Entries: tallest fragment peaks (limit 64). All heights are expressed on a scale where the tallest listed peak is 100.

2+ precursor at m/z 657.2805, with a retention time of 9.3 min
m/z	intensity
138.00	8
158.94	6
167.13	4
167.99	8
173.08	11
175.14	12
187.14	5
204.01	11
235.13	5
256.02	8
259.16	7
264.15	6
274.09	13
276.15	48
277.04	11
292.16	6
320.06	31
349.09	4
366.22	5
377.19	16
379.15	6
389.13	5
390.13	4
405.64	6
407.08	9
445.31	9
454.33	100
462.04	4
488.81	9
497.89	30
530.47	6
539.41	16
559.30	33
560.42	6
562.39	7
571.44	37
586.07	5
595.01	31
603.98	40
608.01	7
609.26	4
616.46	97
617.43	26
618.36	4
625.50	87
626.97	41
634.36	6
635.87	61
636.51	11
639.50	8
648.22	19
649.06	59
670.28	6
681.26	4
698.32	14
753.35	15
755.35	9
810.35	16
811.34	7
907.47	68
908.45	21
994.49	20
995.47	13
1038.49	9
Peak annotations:
y1	175.14
y2	276.15
y5	559.30
y6	616.46
y7	753.35
y7++	377.19
y8	810.35
y8++	405.64
y9	907.47
y9++	454.33
y10	994.49
y10++	497.89
y11++	571.44
b1	173.08
b2	320.06
b3	407.08
b6	698.32
b7	755.35
b10	1038.49
y2-NH3	259.16
y10-H2O++	488.81
b3-H2O	389.13
b6-NH3	681.26
a2	292.16
a3	379.15
a6	670.28
y4-NH3 or y9-H2O++	445.31
p-H2O++	648.22
y5 13C	560.42
y6 13C	617.43
y8 13C	811.34
y9 13C	908.45
y10 13C	995.47
Call: (carb)-EM(ox)SPGHGPGETR (90%)
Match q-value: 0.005
Protein match: Band 4.1-like protein 2 (Epb41l2, O70318)
Protein positions: 696-707
Taxon: Mus musculus
Precursor neutral mass: 1312.546 Da
Stretches of unproven order: P8-E10

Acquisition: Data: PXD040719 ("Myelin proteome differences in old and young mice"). This sample is of Mus musculus origin. Experimental condition: strain: C57BL/6J; material: sciatic nerve myelin fraction (pooled nerves); extract: myelin isolated by sucrose gradient ultracentrifugation. Digestion enzyme: trypsin. Recorded with HCD fragmentation (instrument: Orbitrap Fusion Lumos). Low-resolution MS/MS; allow 0.5 m/z on fragment masses.